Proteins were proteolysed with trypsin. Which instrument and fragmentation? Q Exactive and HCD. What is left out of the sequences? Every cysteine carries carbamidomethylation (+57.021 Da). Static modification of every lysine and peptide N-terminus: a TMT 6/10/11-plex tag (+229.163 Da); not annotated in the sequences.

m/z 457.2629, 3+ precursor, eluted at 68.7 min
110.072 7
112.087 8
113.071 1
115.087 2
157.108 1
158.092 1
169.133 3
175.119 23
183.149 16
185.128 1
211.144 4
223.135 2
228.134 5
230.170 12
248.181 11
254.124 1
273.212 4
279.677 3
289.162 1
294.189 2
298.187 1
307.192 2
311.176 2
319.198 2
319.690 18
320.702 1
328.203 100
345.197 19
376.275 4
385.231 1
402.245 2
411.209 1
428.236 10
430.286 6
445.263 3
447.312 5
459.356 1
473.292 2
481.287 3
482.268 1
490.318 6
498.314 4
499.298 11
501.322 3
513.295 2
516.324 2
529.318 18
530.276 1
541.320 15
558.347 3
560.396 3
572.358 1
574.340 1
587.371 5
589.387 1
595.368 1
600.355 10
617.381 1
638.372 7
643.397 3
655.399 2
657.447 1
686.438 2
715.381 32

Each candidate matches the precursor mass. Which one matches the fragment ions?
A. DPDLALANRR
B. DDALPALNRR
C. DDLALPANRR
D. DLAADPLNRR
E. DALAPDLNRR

Candidate D. Matched ions (b and y): 5 for A, 7 for B, 5 for C, 12 for D and 9 for E.

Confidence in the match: 99%
What each peak is:
| m/z | ion |
|---|---|
| 112.087 | immonium R-NH3 |
| 157.108 | y1-H2O+ |
| 158.092 | y1-NH3+ |
| 175.119 | y1+ |
| 183.149 | PL-CO internal |
| 185.128 | LA internal |
| 211.144 | PL internal |
| 223.135 | y3++ |
| 228.134 | LN internal |
| 230.170 | whole tag |
| 279.677 | y4++ |
| 319.690 | y5-NH3++ |
| 328.203 | y5++ |
| 345.197 | b1+ |
| 428.236 | y3-NH3+ |
| 430.286 | a2+ |
| 445.263 | y3+ |
| 481.287 | PLNR internal |
| 501.322 | a3+ |
| 513.295 | y9++ |
| 529.318 | b3+ |
| 541.320 | y4-NH3+ |
| 558.347 | y4+ |
| 572.358 | a4+ |
| 600.355 | b4+ |
| 638.372 | y5-NH3+ |
| 655.399 | y5+ |
| 715.381 | b5+ |